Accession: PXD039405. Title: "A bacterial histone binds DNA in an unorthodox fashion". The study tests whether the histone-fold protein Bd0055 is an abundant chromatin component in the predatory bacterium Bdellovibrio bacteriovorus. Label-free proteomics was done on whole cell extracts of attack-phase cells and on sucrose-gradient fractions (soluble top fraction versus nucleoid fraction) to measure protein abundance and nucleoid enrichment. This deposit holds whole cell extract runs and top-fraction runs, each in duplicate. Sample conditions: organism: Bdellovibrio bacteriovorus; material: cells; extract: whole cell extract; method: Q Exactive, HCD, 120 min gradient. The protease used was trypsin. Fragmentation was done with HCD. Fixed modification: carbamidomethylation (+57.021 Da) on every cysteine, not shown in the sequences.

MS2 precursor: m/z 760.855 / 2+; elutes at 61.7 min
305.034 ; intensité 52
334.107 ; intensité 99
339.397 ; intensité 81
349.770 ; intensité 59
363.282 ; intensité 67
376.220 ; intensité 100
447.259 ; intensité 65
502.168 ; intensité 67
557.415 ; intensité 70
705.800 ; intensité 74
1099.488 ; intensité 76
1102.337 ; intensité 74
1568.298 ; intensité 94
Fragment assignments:
376.220 → y3 +TQK
447.259 → y4 +A
334.107 → b3 +SDM
502.168 → b5-H2O
Candidate peptides:
1. SDMADLQNQAATQK (prob. 0.60)
2. something else (prob. 0.40)
Observed mass: 1519.695 Da